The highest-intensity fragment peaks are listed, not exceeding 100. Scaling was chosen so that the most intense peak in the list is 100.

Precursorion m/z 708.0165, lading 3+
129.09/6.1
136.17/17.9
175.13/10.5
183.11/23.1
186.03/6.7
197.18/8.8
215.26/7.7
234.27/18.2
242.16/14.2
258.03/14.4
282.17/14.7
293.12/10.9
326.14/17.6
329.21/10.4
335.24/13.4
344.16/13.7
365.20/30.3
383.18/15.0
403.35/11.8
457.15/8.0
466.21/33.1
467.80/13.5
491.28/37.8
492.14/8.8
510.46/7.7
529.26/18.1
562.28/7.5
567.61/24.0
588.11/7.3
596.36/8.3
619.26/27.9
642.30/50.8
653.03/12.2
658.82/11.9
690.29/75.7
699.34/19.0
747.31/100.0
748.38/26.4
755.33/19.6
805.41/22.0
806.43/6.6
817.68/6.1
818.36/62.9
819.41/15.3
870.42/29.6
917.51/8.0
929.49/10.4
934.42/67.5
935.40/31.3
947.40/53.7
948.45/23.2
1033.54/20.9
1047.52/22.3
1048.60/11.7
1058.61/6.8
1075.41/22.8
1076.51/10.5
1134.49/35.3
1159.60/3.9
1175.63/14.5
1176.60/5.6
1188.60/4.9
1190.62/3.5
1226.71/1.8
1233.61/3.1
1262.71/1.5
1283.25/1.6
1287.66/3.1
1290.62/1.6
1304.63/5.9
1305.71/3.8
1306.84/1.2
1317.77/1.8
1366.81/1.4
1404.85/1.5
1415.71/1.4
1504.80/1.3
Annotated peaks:
| m/z | ion |
|---|---|
| 175.13 | y1 |
| 335.24 | y2 |
| 491.28 | y4 |
| 619.26 | y5 |
| 690.29 | y6 |
| 747.31 | y7 |
| 818.36 | y8 |
| 947.40 | y9 |
| 1075.41 | y10 |
| 1188.60 | y11 |
| 529.26 | b4 |
| 642.30 | b5 |
| 805.41 | b6 |
| 403.35 | b6(2+) |
| 934.42 | b7 |
| 467.80 | b7(2+) |
| 1047.52 | b8 |
| 1175.63 | b9 |
| 588.11 | b9(2+) |
| 1304.63 | b10 |
| 653.03 | b10(2+) |
| 917.51 | b7-NH3 |
| 1287.66 | b10-NH3 |
| 136.17 | immonium Y |
| 492.14 | y4 13C |
| 748.38 | y7 13C |
| 806.43 | b6 13C |
| 819.41 | y8 13C |
| 935.40 | b7 13C |
| 948.45 | y9 13C |
| 1048.60 | b8 13C |
| 1076.51 | y10 13C |
| 1176.60 | b9 13C |
| 1305.71 | b10 13C |
Peptide candidates:
1. K(+57.02)TQNIYELQEAGAQGVC(+57.02)R [60%]
2. (+57.02)-KTQNIYELQEAGAQGVC(+57.02)R [20%]
Same sequence; the site is what is uncertain.

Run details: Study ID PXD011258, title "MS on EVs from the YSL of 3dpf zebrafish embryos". Sample origin: Danio rerio. The study characterises extracellular vesicles (exosomes) in zebrafish using CD63-pHluorin as a marker. EVs from cultured zebrafish fibroblasts were profiled first. Then EVs from dissociated 3 dpf embryos expressing CD63-pHluorin in the yolk syncytial layer were enriched by GFP-trap and compared with a background pull-down from non-expressing control embryos. Sample details: material: extracellular vesicles. Enzyme: trypsin. Spectra were acquired by HCD fragmentation; the instrument was LTQ Orbitrap. The fragment scans are low resolution (about ±0.5 m/z).